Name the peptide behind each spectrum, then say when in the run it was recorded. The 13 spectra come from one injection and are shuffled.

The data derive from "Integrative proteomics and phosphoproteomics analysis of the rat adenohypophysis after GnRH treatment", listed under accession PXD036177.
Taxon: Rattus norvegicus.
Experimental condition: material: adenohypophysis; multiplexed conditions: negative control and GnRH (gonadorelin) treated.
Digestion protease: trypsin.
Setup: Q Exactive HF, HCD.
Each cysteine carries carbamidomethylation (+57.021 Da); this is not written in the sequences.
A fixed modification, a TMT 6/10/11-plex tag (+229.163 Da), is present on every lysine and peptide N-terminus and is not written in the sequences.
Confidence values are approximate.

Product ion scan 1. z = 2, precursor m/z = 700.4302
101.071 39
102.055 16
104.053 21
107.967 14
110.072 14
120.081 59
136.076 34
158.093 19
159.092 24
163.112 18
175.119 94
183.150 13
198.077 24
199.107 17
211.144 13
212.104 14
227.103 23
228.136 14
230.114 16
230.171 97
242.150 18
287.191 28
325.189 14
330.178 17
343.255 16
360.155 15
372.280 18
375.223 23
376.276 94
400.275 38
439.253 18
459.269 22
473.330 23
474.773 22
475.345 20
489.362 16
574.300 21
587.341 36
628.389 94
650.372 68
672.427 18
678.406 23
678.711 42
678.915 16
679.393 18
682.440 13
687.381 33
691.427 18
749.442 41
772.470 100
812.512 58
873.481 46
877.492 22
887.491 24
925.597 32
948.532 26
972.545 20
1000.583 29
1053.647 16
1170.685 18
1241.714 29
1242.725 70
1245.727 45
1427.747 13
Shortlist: {"GILDALLQTAR": "near certain"}
Annotation:
m/z 101.071: imm. Q
m/z 158.093: y1-NH3
m/z 175.119: y1
m/z 230.171: intact tag
m/z 287.191: b1
m/z 330.178: y3-NH3
m/z 372.280: a2
m/z 400.275: b2
m/z 628.389: b4
m/z 691.427: prec-H2O^2
m/z 772.470: y7
m/z 812.512: b6
m/z 887.491: y8
m/z 925.597: b7
m/z 1000.583: y9
m/z 1053.647: b8
Elution time: 51.9 minutes

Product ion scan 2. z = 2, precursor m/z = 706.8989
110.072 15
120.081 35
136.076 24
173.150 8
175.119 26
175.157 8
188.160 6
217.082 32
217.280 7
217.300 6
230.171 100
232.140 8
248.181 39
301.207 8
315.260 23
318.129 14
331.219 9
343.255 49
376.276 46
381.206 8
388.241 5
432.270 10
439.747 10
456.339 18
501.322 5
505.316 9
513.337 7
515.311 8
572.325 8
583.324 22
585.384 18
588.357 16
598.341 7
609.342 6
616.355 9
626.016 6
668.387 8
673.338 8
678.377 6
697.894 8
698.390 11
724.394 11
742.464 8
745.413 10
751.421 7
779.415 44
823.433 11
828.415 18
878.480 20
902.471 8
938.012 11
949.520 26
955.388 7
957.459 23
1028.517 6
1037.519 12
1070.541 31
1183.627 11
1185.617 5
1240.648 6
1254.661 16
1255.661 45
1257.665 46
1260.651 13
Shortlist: {"IIECYEK": "near certain"}
Annotation:
m/z 136.076: imm. Y
m/z 230.171: intact tag
m/z 315.260: a1
m/z 343.255: b1
m/z 376.276: y1
m/z 456.339: b2
m/z 505.316: y2
m/z 585.384: b3
m/z 668.387: y3
m/z 697.894: prec-H2O^2
m/z 698.390: prec-NH3^2
m/z 745.413: b4
m/z 828.415: y4
m/z 957.459: y5
m/z 1037.519: b6
m/z 1070.541: y6
Elution time: 35.0 minutes

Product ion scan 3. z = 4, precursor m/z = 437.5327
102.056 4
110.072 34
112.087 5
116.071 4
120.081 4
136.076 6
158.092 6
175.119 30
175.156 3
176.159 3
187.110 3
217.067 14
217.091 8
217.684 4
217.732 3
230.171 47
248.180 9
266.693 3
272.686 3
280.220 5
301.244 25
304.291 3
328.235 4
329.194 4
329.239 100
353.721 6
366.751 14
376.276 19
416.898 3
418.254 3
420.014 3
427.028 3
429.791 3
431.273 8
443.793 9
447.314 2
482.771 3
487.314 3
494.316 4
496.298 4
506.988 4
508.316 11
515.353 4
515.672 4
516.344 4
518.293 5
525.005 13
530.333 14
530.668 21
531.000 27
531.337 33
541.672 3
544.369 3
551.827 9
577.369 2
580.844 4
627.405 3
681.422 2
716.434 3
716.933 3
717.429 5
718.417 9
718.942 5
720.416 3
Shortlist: {"KGIEESLKR": "near certain"}
Annotation:
m/z 102.056: imm. E
m/z 112.087: imm. R-NH3
m/z 158.092: y1-NH3
m/z 175.119: y1
m/z 230.171: intact tag
m/z 266.693: y2^2
m/z 366.751: y4^2
m/z 431.273: y5^2
m/z 443.793: b4^2
m/z 508.316: b5^2
m/z 515.353: y2-NH3
m/z 525.005: b8^3
m/z 551.827: b6^2
m/z 580.844: y8^2
Elution time: 23.7 minutes

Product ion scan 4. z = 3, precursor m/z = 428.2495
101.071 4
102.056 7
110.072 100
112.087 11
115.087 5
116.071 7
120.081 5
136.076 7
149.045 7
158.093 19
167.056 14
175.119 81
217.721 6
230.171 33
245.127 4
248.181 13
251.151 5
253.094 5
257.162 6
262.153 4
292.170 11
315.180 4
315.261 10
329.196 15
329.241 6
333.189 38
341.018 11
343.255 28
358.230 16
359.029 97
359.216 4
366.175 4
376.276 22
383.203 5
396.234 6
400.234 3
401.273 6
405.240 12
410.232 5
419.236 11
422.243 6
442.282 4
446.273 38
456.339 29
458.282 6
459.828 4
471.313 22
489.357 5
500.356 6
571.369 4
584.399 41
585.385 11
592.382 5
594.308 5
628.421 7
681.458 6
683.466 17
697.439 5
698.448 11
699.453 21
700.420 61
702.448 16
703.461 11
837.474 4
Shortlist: {"IIEDHLASR": "near certain"}
Annotation:
m/z 102.056: imm. E
m/z 110.072: imm. H
m/z 112.087: imm. R-NH3
m/z 158.093: y1-NH3
m/z 175.119: y1
m/z 230.171: intact tag
m/z 245.127: y2-NH3
m/z 251.151: internal-HL
m/z 253.094: internal-DH
m/z 262.153: y2
m/z 292.170: y5^2
m/z 315.180: y3-H2O
m/z 315.261: a1
m/z 333.189: y3
m/z 343.255: b1
m/z 366.175: internal-DHL
m/z 410.232: b5-H2O^2
m/z 419.236: b5^2
m/z 422.243: prec-H2O^3
m/z 446.273: y4
m/z 456.339: b2
m/z 585.385: b3
m/z 837.474: b5
Elution time: 25.8 minutes

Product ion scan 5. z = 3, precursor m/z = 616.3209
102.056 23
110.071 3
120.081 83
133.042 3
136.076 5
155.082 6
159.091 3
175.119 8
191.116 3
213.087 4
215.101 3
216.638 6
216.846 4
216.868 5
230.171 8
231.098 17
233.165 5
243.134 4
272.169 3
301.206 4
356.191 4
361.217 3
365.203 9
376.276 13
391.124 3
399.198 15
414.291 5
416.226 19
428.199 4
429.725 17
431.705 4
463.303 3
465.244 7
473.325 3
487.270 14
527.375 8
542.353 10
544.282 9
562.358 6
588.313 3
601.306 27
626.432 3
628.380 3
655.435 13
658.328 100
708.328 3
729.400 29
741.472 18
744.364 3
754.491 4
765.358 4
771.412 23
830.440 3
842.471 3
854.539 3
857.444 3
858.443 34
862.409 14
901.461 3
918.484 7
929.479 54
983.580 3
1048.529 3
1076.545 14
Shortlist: {"AADELEAFLGGGAPGSR": "near certain"}
Annotation:
m/z 102.056: imm. E
m/z 120.081: imm. F
m/z 155.082: internal-PG
m/z 175.119: y1
m/z 230.171: intact tag
m/z 243.134: internal-EL
m/z 301.206: b1
m/z 399.198: y4-NH3
m/z 416.226: y4
m/z 487.270: b3
m/z 544.282: y6
m/z 601.306: y7
m/z 658.328: y8
m/z 729.400: b5
m/z 771.412: y9
m/z 858.443: b6
m/z 901.461: y10-NH3
m/z 918.484: y10
m/z 929.479: b7
m/z 1076.545: b8
Likely also present: AILVDLEPGTMDSVR [z=3] - b2 414.291, b3 527.375, b5 741.472, y7 765.358, y8 862.409
Elution time: 48.6 minutes

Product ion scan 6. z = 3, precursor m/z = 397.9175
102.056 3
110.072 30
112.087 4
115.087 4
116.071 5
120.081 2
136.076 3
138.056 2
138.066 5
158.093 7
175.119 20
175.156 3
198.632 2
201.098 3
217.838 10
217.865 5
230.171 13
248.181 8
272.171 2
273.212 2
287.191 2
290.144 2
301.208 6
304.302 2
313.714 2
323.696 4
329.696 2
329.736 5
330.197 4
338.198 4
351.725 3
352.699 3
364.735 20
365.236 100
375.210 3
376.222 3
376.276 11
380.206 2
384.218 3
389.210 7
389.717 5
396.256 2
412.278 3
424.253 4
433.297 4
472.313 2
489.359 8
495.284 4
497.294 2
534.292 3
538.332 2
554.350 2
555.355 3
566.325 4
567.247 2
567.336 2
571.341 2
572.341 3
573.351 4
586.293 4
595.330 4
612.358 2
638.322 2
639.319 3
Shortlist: {"AHGAHLK": "very likely"}
Annotation:
m/z 110.072: imm. H
m/z 230.171: intact tag
m/z 273.212: a1
m/z 301.208: b1
m/z 313.714: y3^2
m/z 376.276: y1
m/z 489.359: y2
m/z 495.284: b3
m/z 538.332: a4
m/z 566.325: b4
Elution time: 9.7 minutes

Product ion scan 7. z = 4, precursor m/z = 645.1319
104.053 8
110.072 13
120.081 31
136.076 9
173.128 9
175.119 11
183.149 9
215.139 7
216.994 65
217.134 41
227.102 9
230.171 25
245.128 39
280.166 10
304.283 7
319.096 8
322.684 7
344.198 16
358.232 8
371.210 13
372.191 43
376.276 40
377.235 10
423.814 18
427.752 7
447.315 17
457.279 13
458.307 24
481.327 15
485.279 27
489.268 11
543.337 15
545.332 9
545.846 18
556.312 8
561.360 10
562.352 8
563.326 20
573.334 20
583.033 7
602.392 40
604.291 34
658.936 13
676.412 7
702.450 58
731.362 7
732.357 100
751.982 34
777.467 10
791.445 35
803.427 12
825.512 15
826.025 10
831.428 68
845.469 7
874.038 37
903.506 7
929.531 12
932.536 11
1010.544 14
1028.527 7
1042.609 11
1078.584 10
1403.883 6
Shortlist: {"QMDQVPFVSLIEDLKK": "near certain"}
Annotation:
m/z 104.053: imm. M
m/z 120.081: imm. F
m/z 217.134: internal-PF-CO
m/z 230.171: intact tag
m/z 245.128: internal-PF
m/z 344.198: internal-VPF
m/z 358.232: b1
m/z 376.276: y1
m/z 423.814: y3^2
m/z 481.327: y4^2
m/z 489.268: b2
m/z 545.846: y5^2
m/z 583.033: y11^3
m/z 602.392: y6^2
m/z 604.291: b3
m/z 658.936: y7^2
m/z 702.450: y8^2
m/z 732.357: b4
m/z 751.982: y9^2
m/z 803.427: a5
m/z 825.512: y10^2
m/z 831.428: b5
m/z 874.038: y11^2
m/z 1403.883: y8
Elution time: 55.5 minutes

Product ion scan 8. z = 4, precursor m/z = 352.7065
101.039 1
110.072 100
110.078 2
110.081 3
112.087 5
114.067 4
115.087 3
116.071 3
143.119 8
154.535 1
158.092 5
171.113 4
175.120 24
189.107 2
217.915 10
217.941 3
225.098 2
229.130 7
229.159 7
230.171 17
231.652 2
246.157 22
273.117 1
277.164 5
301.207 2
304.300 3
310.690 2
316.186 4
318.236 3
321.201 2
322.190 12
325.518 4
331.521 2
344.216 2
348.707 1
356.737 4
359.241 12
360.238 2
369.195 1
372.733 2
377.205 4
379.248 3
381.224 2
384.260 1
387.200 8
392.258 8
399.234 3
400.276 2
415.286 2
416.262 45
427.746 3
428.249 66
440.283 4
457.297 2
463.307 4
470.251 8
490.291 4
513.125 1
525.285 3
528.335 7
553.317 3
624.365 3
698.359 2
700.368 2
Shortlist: {"ARPSVDHGLAR": "near certain"}
Annotation:
m/z 110.072: imm. H
m/z 112.087: imm. R-NH3
m/z 143.119: internal-GL-CO
m/z 158.092: y1-NH3
m/z 171.113: internal-GL
m/z 175.120: y1
m/z 229.130: y2-NH3
m/z 229.159: b2^2
m/z 230.171: intact tag
m/z 246.157: y2
m/z 277.164: y5^2
m/z 301.207: b1
m/z 321.201: b4^2
m/z 331.521: b7^3
m/z 359.241: y3
m/z 399.234: y4-NH3
m/z 416.262: y4
m/z 428.249: b6^2
m/z 440.283: b2-NH3
m/z 525.285: b8^2
m/z 553.317: y5
m/z 624.365: b4-NH3
Elution time: 11.0 minutes

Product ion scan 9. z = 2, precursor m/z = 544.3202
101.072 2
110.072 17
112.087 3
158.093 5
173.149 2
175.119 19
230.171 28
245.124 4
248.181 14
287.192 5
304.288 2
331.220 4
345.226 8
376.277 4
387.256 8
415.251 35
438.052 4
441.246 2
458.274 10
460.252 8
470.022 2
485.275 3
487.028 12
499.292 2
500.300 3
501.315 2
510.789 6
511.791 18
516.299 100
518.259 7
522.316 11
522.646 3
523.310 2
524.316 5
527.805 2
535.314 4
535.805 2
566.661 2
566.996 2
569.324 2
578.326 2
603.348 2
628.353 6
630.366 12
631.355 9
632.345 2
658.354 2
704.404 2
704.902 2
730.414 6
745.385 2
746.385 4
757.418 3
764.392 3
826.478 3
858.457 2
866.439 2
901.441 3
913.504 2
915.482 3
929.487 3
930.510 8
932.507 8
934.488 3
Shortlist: {"TVAEPVSR": "near certain"}
Annotation:
m/z 112.087: imm. R-NH3
m/z 158.093: y1-NH3
m/z 175.119: y1
m/z 230.171: intact tag
m/z 245.124: y2-NH3
m/z 331.220: b1
m/z 441.246: y4-NH3
m/z 458.274: y4
m/z 501.315: b3
m/z 535.314: prec-H2O^2
m/z 535.805: prec-NH3^2
m/z 630.366: b4
m/z 658.354: y6
m/z 757.418: y7
m/z 826.478: b6
m/z 913.504: b7
Elution time: 16.3 minutes

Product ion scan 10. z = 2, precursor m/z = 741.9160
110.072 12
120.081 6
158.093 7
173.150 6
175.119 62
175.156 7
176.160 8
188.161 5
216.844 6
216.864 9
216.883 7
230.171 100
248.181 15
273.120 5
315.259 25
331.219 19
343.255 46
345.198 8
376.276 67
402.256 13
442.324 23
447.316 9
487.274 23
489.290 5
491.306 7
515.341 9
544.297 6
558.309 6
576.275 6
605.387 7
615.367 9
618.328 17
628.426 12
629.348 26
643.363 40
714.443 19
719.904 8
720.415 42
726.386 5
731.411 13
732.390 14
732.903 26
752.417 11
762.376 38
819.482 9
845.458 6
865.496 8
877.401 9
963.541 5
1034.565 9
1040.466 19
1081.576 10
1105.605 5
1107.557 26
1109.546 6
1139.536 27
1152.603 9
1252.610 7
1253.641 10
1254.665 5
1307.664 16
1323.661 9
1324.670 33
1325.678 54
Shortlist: {"TASEINFDK": "near certain"}
Annotation:
m/z 120.081: imm. F
m/z 230.171: intact tag
m/z 331.219: b1
m/z 376.276: y1
m/z 402.256: b2
m/z 489.290: b3
m/z 491.306: y2
m/z 618.328: b4
m/z 731.411: b5
m/z 732.903: prec-H2O^2
m/z 752.417: y4
m/z 845.458: b6
m/z 865.496: y5
m/z 1081.576: y7
m/z 1107.557: b8
m/z 1152.603: y8
Elution time: 33.7 minutes

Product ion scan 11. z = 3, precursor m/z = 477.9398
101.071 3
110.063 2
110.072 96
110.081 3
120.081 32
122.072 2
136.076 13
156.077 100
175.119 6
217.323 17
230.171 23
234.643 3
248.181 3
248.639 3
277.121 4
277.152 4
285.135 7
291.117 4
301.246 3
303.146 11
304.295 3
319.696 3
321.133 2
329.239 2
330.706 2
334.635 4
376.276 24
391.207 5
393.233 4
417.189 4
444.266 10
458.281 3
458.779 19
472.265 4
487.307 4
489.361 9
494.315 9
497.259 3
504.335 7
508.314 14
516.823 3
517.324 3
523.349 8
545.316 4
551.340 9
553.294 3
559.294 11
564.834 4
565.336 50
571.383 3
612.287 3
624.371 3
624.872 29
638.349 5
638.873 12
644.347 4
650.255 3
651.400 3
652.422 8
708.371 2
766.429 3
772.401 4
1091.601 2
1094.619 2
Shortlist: {"EHGLDFQK": "near certain"}
Annotation:
m/z 101.071: imm. Q
m/z 110.072: imm. H
m/z 120.081: imm. F
m/z 230.171: intact tag
m/z 248.639: b2^2
m/z 277.152: b3^2
m/z 376.276: y1
m/z 391.207: b5^2
m/z 472.265: prec-NH3^3
m/z 487.307: y2-NH3
m/z 504.335: y2
m/z 553.294: b3
m/z 651.400: y3
m/z 766.429: y4
Elution time: 27.1 minutes

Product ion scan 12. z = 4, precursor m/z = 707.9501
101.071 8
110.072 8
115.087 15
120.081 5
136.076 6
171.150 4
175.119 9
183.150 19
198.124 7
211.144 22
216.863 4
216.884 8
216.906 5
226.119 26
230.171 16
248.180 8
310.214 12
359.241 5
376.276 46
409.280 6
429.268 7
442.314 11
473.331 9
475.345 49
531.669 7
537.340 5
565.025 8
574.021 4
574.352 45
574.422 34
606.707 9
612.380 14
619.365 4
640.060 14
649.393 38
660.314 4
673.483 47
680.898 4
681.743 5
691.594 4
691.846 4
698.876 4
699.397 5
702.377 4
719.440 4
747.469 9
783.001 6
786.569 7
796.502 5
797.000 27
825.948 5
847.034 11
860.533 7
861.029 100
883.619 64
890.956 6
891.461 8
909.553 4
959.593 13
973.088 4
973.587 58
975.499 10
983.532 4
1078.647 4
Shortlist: {"KQELRPPSVVQPQPLVVVK": "near certain"}
Annotation:
m/z 101.071: imm. Q
m/z 183.150: internal-PL-CO
m/z 198.124: internal-QP-CO
m/z 211.144: internal-PL
m/z 226.119: internal-QP
m/z 230.171: intact tag
m/z 310.214: internal-PLV
m/z 376.276: y1
m/z 409.280: internal-PLVV
m/z 442.314: y6^2
m/z 475.345: y2
m/z 531.669: b10^3
m/z 574.352: b11^3
m/z 606.707: b12^3
m/z 649.393: b13^3
m/z 673.483: y4
m/z 681.743: b14^3
m/z 719.440: b15^3
m/z 747.469: b9^2
m/z 786.569: y5
m/z 797.000: b10^2
m/z 861.029: b11^2
m/z 883.619: y6
m/z 909.553: b12^2
m/z 973.587: b13^2
m/z 1078.647: b15^2
Elution time: 42.2 minutes

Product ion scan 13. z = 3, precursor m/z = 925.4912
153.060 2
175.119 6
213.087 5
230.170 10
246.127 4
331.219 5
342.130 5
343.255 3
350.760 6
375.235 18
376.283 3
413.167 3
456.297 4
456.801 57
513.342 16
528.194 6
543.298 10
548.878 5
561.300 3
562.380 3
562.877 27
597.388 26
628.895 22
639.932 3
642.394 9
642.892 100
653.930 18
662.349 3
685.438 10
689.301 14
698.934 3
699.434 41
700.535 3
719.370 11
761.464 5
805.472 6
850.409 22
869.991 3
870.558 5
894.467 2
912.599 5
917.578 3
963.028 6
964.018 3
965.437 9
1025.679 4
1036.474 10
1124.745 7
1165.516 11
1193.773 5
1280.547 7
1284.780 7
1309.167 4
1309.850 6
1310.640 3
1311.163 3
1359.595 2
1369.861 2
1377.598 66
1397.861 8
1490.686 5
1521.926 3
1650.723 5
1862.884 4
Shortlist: {"LKPDIVCIPDEADMGTADSLR": "near certain"}
Annotation:
m/z 175.119: y1
m/z 213.087: internal-PD
m/z 230.170: intact tag
m/z 342.130: internal-PDE
m/z 343.255: b1
m/z 350.760: b2^2
m/z 375.235: y3
m/z 413.167: internal-PDEA
m/z 456.801: b4^2
m/z 513.342: b5^2
m/z 528.194: internal-PDEAD
m/z 561.300: y5
m/z 562.877: b6^2
m/z 642.892: b7^2
m/z 662.349: y6
m/z 689.301: y13^2
m/z 699.434: b8^2
m/z 719.370: y7
m/z 805.472: b10^2
m/z 850.409: y8
m/z 869.991: b11^2
m/z 912.599: b4
m/z 963.028: b13^2
m/z 965.437: y9
m/z 1025.679: b5
m/z 1036.474: y10
m/z 1124.745: b6
m/z 1165.516: y11
m/z 1280.547: y12
m/z 1284.780: b7
m/z 1359.595: y13-H2O
m/z 1369.861: a8
m/z 1377.598: y13
m/z 1397.861: b8
m/z 1490.686: y14
m/z 1650.723: y15
Elution time: 46.7 minutes